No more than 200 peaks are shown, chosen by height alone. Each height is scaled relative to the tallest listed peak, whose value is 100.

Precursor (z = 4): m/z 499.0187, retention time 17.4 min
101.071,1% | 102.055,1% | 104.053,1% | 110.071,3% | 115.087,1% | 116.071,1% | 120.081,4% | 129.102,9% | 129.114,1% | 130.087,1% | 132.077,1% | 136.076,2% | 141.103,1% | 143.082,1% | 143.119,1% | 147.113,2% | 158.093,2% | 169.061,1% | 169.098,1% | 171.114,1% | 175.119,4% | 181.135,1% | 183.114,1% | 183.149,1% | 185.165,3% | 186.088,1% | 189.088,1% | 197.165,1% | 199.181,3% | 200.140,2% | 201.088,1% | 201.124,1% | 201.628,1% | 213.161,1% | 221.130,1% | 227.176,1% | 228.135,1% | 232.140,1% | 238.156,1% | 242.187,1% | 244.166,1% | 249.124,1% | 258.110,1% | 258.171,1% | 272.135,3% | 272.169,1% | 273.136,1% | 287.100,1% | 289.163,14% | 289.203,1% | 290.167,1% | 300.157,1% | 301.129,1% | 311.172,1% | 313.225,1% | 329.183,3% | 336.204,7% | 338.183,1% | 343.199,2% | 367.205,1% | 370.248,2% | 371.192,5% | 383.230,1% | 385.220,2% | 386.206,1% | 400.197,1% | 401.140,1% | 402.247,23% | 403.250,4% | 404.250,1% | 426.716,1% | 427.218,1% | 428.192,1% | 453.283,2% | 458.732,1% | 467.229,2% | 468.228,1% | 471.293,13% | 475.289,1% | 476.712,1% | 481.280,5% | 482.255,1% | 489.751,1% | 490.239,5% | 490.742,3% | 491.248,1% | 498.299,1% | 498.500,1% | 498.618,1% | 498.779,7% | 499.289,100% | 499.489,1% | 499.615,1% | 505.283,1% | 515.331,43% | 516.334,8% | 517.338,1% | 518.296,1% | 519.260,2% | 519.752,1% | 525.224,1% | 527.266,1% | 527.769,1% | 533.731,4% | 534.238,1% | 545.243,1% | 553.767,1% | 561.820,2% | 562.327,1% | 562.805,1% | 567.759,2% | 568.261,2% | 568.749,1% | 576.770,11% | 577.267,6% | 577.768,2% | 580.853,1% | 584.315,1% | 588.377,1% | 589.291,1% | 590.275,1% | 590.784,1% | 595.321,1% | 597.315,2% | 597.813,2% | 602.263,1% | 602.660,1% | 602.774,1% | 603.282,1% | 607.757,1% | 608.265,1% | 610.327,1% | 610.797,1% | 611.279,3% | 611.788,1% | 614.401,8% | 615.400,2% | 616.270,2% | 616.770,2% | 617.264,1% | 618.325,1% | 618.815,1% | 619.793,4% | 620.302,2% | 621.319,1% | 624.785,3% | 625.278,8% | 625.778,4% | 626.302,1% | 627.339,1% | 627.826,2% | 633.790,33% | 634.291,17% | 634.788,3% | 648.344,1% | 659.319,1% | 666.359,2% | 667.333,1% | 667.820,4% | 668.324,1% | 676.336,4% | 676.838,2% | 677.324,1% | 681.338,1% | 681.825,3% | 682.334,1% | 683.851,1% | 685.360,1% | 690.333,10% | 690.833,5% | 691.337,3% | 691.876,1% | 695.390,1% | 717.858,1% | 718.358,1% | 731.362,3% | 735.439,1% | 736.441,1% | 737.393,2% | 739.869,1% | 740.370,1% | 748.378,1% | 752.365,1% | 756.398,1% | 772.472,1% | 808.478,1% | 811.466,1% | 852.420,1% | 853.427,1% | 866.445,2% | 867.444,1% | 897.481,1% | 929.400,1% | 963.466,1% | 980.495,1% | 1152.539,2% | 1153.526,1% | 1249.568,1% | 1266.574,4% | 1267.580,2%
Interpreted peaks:
102.06	immonium E
110.07	immonium H
115.09	AA-CO internal
129.11	immonium R
143.08	AA internal
143.12	IG-CO internal
158.09	y1-NH3
171.11	IG internal
175.12	y1
183.11	b2-H2O
185.17	IV-CO internal
199.18	II-CO internal
200.14	KA internal
201.09	AE internal
201.12	b2
213.16	IV internal
227.18	II internal
228.14	NI internal
232.14	y2
258.17	y5(2+)
272.14	y3-NH3
273.14	y3-NH3 iso1
287.10	NGD internal
289.16	y3
290.17	y3 iso1
311.17	EKA-H2O internal
329.18	EKA internal
338.18	b3
385.22	y4-NH3
401.14	NGDN internal
402.25	y4
403.25	y4 iso1
404.25	y4 iso2
467.23	b4
468.23	b4 iso1
515.33	y5
516.33	y5 iso1
517.34	y5 iso2
519.26	b10(2+)
567.76	b11-H2O(2+)
568.26	b11-H2O(2+) iso1
576.77	b11(2+)
577.27	b11(2+) iso1
577.77	b11(2+) iso2
595.32	b5
614.40	y6
615.40	y6 iso1
624.79	b12-H2O(2+)
625.28	b12-NH3(2+)
625.78	b12-NH3(2+) iso1
633.79	b12(2+)
634.29	b12(2+) iso1
634.79	b12(2+) iso2
648.34	b6-H2O
666.36	b6
681.83	b13-NH3(2+)
690.33	b13(2+)
690.83	b13(2+) iso1
691.34	b13(2+) iso2
731.36	b14-NH3(2+)
737.39	b7
739.87	b14(2+)
740.37	b14(2+) iso1
866.45	b8
867.44	b8 iso1
963.47	b9-NH3
1152.54	b11
1266.57	b12
1267.58	b12 iso1
Likeliest peptide: LSHEKAAENGDNIVIIGGR
Assignment confidence: very high, 99%
Other candidates: n/a
Chemical formula: C84H141N27O29
Monoisotopic mass: 1992.0389 Da
Precursor error: +3.4 ppm
Matched intensity: 49%
Protein's organism: Methanococcus maripaludis
Neutral mass: 1992.046 Da
Order not fixed by the main ion series: L1-S2, N9-G10

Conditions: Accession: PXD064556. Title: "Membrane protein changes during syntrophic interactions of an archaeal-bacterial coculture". Species listed for the study: Nitratidesulfovibrio vulgaris str. Hildenborough and Methanococcus maripaludis S2. Sample conditions: treatment: monoculture; material: whole cells; medium: CCMA medium, anaerobic, 37 °C; time: stationary phase. The proteins underwent trypsin digestion. Spectra were acquired by HCD fragmentation; the instrument was Orbitrap Exploris 480.